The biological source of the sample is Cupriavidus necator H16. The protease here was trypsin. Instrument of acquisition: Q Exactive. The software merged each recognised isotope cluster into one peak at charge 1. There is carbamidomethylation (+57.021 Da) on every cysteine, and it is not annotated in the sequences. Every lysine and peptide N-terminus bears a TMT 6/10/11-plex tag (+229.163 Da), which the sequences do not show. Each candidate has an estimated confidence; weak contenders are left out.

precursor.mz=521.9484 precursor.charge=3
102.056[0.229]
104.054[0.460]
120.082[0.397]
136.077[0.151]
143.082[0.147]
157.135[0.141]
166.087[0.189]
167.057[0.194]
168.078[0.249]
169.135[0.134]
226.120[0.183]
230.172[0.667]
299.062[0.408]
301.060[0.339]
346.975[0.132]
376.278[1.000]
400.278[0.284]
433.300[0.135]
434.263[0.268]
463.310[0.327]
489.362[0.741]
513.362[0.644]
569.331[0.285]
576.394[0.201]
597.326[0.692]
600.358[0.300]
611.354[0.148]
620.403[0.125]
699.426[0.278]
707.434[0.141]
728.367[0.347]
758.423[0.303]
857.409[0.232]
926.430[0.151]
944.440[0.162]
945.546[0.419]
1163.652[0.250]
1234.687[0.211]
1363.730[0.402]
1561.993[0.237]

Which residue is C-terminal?
K, lysine.

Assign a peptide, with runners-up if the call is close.
FGYMESMLK
Probability correct: 99%

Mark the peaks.
102.056 = immonium E; 104.054 = immonium M; 120.082 = immonium F; 136.077 = immonium Y; 230.172 = tag ion; 376.278 = y1; 434.263 = b2; 489.362 = y2; 569.331 = a3; 597.326 = b3; 620.403 = y3; 707.434 = y4; 728.367 = b4; 857.409 = b5; 926.430 = b6-H2O; 944.440 = b6

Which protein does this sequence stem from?
ABC-type transporter, periplasmic component (H16_A0935, Q0KD40), residues 119 to 127.